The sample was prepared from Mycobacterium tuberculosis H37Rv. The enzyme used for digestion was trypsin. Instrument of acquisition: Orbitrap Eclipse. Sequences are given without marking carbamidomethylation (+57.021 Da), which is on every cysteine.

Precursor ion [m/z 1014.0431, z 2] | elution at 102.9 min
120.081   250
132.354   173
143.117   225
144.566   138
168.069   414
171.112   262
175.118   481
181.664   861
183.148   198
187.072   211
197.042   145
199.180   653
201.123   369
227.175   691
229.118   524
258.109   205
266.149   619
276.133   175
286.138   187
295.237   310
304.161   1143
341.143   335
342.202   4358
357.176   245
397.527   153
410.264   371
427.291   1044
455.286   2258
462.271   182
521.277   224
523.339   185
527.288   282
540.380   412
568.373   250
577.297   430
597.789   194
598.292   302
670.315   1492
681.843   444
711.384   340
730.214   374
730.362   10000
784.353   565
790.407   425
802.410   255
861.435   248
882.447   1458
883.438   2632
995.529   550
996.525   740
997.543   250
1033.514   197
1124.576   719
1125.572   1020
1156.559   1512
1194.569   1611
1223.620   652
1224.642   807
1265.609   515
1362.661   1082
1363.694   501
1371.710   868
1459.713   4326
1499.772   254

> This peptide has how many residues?
Its length is 19 residues.

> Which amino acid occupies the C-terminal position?
It is arginine (R).

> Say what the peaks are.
{"175.118": "y1", "304.161": "y2", "670.315": "y6", "784.353": "y7", "1194.569": "y11", "597.789": "y11 2+", "1265.609": "y12", "1362.661": "y13", "681.843": "y13 2+", "1459.713": "y14", "730.362": "y14 2+", "227.175": "b2", "342.202": "b3", "455.286": "b4", "568.373": "b5", "199.180": "a2", "427.291": "a4", "201.123": "internal LD-CO", "229.118": "internal LD", "266.149": "internal PPA", "462.271": "internal PPAPV", "577.297": "internal PPAPVD"}

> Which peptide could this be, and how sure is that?
1. LLDLLPPAPVDVNPPGDER (confidence 0.99)
Apparently also in the isolation window: AVVGEAQFVELPTYAFQR (2+), giving b2 171.112, b8 802.410, y7 882.447, y8 995.529, y9 1124.576